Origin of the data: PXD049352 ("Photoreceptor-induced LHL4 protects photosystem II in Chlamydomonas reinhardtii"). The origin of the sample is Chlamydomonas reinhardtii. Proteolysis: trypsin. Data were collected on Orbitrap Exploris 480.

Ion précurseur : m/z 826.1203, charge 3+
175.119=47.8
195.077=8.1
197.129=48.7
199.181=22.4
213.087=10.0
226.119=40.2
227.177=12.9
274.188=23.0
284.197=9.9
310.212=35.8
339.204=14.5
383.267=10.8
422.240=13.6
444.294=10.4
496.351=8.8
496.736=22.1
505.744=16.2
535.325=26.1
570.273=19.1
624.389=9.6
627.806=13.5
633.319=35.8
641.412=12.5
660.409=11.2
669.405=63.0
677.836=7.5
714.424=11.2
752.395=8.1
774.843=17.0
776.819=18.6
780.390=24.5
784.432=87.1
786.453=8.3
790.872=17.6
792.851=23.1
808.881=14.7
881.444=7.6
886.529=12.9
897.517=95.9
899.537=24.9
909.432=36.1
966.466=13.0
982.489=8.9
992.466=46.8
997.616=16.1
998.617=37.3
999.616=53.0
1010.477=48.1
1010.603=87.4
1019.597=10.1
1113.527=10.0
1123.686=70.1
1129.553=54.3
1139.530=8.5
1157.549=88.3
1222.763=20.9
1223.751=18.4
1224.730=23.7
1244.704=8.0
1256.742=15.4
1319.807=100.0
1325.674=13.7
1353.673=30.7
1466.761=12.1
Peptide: RMPTFFETFPVLLLDKD(-h2o)GIVR
Assignment confidence: 0.80
Other contenders: something else - 0.20
Peak annotations: y_12+ (1319.807) | y_8+ (897.517) | b_9+ (1157.549) | y_9+ (1010.603) | y_7+ (784.432) | y_10+ (1123.686) | y_6+ (669.405) | a_9+ (1129.553) | internal PV (197.129) | b_8+ (1010.477) | y_1+ (175.119) | b_8-H2O+ (992.466) | internal KD(-h2o) (226.119) | b_7+ (909.432) | internal PVL (310.212) | b_5+ (633.319) | b_11+ (1353.673) | b_6+ (780.390) | y_2+ (274.188) | internal LL-CO (199.181) | b_8-H2O++ (496.736) | y_11+ (1222.763) | b_9-H2O++ (570.273) | b_8++ (505.744) | a_11+ (1325.674) | b_10++ (627.806) | internal LL (227.177) | b_12+ (1466.761) | y_12++ (660.409) | y_4+ (444.294) | a_8+ (982.489) | b_9-H2O+ (1139.530) | a_6+ (752.395)